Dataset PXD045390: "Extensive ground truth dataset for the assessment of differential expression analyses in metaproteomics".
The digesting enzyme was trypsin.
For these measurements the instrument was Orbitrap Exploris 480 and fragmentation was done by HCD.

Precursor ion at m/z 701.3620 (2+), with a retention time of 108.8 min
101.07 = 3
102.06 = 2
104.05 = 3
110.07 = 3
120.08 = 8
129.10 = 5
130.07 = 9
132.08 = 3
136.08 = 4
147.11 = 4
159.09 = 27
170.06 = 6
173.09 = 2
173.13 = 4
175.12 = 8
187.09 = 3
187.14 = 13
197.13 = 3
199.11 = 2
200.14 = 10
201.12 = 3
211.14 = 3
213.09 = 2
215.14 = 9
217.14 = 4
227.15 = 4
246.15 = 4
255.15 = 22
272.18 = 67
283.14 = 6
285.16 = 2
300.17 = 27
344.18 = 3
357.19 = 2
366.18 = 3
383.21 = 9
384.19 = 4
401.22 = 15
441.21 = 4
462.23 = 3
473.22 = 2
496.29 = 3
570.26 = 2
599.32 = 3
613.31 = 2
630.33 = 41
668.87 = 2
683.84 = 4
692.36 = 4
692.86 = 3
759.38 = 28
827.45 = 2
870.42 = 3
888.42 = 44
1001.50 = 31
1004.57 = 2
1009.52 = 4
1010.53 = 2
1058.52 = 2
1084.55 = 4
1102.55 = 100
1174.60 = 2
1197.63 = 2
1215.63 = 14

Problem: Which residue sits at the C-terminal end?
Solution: R, that is, arginine.

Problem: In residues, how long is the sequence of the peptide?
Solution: 11 amino acid residues.

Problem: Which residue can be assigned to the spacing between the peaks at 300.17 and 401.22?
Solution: Between the peaks lies a gap of 101.05, matching threonine (T), for which the residue mass is 101.05.

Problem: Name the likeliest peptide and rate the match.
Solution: WLTLEEPTWAR
Confidence in the match: 99%

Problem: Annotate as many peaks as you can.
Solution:
1102.55 y9
272.18 a2
888.42 y7
630.33 y5
1001.50 y8
759.38 y6
300.17 b2
159.09 imm W
401.22 b3
1215.63 y10
187.14 int LT-CO
215.14 int LT
383.21 b3-H2O
175.12 y1
1084.55 y9-H2O
246.15 y2
344.18 int TLE
197.13 int LT-H2O
870.42 y7-H2O
496.29 b4-H2O
599.32 y10-H2O^2
613.31 y5-NH3
1197.63 y10-H2O
102.06 imm E
473.22 int TLEE
199.11 int PT

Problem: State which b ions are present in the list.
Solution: b2 and b3.

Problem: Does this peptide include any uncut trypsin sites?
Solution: It has none.

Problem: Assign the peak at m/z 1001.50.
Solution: Ion: y8. m/z: 1001.50. Corresponds to the last 8 residues (LEEPTWAR), charge 1+.

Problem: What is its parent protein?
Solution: Iron-sulfur cluster formation subunit protein (sufB, Q1MG53, Rhizobium johnstonii), residues 65 to 75; the same sequence is also encoded elsewhere (other genes: 7).